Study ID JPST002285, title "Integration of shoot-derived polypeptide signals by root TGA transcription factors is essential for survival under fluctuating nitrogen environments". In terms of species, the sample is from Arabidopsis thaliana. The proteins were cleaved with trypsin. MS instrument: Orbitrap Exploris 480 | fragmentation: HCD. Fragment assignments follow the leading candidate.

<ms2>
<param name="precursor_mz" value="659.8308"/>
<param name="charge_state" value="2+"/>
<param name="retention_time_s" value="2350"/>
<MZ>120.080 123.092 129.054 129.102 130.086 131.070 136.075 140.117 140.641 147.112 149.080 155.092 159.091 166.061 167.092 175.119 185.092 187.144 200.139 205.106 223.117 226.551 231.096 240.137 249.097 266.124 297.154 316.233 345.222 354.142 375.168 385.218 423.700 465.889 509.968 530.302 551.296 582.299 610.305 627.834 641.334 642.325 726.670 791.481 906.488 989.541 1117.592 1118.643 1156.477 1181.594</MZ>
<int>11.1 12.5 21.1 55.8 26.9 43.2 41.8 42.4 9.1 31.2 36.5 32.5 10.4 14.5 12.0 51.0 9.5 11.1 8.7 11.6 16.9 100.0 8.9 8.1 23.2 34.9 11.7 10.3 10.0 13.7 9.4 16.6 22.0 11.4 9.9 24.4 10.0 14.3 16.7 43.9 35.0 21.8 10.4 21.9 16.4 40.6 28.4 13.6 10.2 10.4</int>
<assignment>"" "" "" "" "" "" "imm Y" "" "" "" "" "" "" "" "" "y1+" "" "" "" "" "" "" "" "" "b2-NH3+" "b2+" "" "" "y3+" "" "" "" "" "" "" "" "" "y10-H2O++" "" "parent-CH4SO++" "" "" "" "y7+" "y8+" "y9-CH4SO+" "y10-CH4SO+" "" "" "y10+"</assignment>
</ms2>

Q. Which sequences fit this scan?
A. HQM[Oxidation]DGYLLLGR
ID confidence: 0.99

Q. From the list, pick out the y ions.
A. y1, y3, y7, y8 and y10.

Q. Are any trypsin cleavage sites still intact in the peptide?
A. No.

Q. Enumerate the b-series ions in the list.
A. b2.

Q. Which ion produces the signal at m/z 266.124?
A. It is b2+ at m/z 266.124: the first 2 residues (HQ), charge 1+.